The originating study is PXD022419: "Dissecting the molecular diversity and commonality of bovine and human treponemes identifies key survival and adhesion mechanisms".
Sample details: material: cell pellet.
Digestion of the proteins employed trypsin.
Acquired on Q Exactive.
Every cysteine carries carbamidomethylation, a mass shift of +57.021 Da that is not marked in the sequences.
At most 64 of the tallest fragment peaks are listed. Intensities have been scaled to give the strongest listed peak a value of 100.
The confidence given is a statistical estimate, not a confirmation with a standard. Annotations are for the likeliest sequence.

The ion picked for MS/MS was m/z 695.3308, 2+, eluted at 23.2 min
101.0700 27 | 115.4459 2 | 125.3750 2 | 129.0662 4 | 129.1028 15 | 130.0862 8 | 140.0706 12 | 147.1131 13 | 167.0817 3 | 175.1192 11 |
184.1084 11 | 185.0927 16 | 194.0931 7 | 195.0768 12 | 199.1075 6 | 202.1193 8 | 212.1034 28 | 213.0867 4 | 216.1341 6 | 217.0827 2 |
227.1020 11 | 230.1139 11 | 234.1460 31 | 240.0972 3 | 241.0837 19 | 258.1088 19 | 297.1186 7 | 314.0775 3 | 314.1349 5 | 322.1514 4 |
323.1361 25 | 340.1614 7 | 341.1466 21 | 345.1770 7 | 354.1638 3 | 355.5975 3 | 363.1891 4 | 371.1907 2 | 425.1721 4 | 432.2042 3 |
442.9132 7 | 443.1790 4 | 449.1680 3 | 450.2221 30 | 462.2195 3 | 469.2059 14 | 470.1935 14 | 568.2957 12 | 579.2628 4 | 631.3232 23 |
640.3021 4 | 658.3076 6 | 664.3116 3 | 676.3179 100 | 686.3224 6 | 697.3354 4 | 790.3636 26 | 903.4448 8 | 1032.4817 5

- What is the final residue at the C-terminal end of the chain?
  Lysine, K.

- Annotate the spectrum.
    147.1131 y1
  234.1460 y2
  363.1891 y3
  450.2221 y4
  579.2628 y5
  676.3179 y6
  790.3636 y7
  903.4448 y8
  1032.4817 y9
  230.1139 b2
  129.1028 y1-H2O
  130.0862 y1-NH3
  216.1341 y2-H2O
  345.1770 y3-H2O
  658.3076 y6-H2O
  212.1034 b2-H2O
  213.0867 b2-NH3
  340.1614 b3-H2O
  341.1466 b3-NH3
  469.2059 b4-H2O
  470.1935 b4-NH3
  101.0700 a1
  202.1193 a2
  686.3224 prec-H2O²⁺
  199.1075 int PE-CO
  217.0827 int ES
  227.1020 int PE
  240.0972 int QE-H2O
  258.1088 int QE
  314.1349 int PES
  443.1790 int PESE

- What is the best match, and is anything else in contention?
  1. QTQELNPESESK	0.99

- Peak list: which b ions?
  b2.

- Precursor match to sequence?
  m/z calculated: 695.3283. Resulting error: +3.7 ppm.

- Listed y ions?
  y1, y2, y3, y4, y5, y6, y7, y8 and y9.

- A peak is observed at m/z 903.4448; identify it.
  The m/z 903.4448 peak is y8, meaning the last 8 residues (LNPESESK), charge 1+.